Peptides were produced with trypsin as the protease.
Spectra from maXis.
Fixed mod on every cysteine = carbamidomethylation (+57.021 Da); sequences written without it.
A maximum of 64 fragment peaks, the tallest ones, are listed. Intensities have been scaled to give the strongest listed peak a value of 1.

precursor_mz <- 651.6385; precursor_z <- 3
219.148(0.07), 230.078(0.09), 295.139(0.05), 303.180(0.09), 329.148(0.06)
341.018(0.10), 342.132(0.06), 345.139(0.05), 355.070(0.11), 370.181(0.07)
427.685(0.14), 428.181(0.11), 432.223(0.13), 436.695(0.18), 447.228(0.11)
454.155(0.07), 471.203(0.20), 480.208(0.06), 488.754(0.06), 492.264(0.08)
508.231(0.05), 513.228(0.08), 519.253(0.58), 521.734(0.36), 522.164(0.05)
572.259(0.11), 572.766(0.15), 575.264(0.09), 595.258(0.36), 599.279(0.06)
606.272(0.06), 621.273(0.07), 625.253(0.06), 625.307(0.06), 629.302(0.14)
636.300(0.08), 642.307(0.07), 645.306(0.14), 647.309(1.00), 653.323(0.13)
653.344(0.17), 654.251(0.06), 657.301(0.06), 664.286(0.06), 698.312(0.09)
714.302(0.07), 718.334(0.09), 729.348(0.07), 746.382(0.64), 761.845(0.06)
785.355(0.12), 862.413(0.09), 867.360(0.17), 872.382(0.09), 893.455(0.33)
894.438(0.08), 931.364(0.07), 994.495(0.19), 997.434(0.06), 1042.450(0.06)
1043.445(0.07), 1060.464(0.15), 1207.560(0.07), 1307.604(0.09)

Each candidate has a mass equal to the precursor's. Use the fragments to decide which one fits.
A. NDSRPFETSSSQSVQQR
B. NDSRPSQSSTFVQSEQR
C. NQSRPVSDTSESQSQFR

Result: B, NDSRPSQSSTFVQSEQR. Totals of matched b and y ions: 4 for A, 17 for B and 0 for C.

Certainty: 99%
Fragment matches: y5 = 647.309 | y6 = 746.382 | y4 = 519.253 | b11-H2O²⁺ = 595.258 | b10-H2O²⁺ = 521.734 | y7 = 893.455 | b9-H2O²⁺ = 471.203 | y8 = 994.495 | b8²⁺ = 436.695 | b10 = 1060.464 | y5-H2O = 629.302 | b8-H2O²⁺ = 427.685 | y3 = 432.223 | b7 = 785.355 | y7²⁺ = 447.228 | b8-NH3²⁺ = 428.181 | b8 = 872.382 | y15²⁺ = 862.413 | y2 = 303.180 | b2 = 230.078 | y6-NH3 = 729.348 | b10-NH3 = 1043.445 | b9²⁺ = 480.208 | b10-H2O = 1042.450 | b6²⁺ = 329.148 | b6 = 657.301 | y8-H2O²⁺ = 488.754 | internal QSE = 345.139